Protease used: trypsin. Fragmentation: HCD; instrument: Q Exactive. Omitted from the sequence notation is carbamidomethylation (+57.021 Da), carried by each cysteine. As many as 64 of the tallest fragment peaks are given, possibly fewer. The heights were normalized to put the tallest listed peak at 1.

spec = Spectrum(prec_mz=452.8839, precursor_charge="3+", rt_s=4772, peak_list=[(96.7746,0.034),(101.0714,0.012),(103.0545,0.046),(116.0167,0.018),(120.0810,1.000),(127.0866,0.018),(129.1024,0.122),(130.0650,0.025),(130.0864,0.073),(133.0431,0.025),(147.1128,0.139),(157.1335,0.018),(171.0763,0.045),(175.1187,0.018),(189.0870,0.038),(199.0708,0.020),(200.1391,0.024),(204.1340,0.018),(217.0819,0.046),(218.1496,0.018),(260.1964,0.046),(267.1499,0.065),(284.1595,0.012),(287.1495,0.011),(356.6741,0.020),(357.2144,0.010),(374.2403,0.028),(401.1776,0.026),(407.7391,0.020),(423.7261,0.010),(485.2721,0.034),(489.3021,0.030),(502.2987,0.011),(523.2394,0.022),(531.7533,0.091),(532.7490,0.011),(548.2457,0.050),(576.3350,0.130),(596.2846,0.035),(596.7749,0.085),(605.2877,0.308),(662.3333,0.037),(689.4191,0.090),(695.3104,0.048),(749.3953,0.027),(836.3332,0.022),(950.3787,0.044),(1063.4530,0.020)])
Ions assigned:
147.1128,y1 +K
260.1964,y2 +L
374.2403,y3 +N
502.2987,y4 +Q
662.3333,y5 +C
531.7533,y8^2+ +RED
605.2877,y9^2+ +F
695.3104,b5
129.1024,y1-H2O
130.0864,y1-NH3
357.2144,y3-NH3
485.2721,y4-NH3
523.2394,y8-NH3^2+
596.2846,y9-H2O^2+
267.1499,a2
401.1776,int RED
548.2457,int FRED
101.0714,imm Q
120.0810,imm F
133.0431,imm C(cam)
ID: FFREDCQNLK
Match probability: 99%
PTMs: only the fixed ones
Chemical formula: C59H89N17O18S
Calculated mass: 1355.6292 Da
Precursor error: +0.5 ppm
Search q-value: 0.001